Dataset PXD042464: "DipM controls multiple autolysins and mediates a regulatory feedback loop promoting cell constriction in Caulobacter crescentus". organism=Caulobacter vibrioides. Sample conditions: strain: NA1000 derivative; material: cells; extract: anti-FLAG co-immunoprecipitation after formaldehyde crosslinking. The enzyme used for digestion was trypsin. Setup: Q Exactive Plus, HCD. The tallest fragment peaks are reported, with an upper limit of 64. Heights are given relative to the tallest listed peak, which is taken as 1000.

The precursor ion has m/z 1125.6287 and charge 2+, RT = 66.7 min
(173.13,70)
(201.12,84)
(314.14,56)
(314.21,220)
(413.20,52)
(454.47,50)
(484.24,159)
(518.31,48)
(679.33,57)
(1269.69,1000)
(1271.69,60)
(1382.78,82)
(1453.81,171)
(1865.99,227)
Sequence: TVLAPSEVAIPGLQVQEPVFR
Chance of being right: 0.90
Runners-up: none in contention
Intensity explained: 93%
Backbone bonds with an ion: 7 of 20
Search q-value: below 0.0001
Protein: Type I secretion protein CdzB, adaptor (cdzB, A0A0H3C5E3)
Position in protein: 343-363
Species: Caulobacter vibrioides
Order not fixed by the main ion series: T1-V2, P5-V8, P11-E17, P18-R21
Fragment assignments: y4+ 518.31, y11+ 1269.69, y12+ 1382.78, y13+ 1453.81, y17+ 1865.99, b2+ 201.12, b3+ 314.21, a2+ 173.13, internal-PSE 314.14, internal-PSEV 413.20, internal-PSEVA 484.24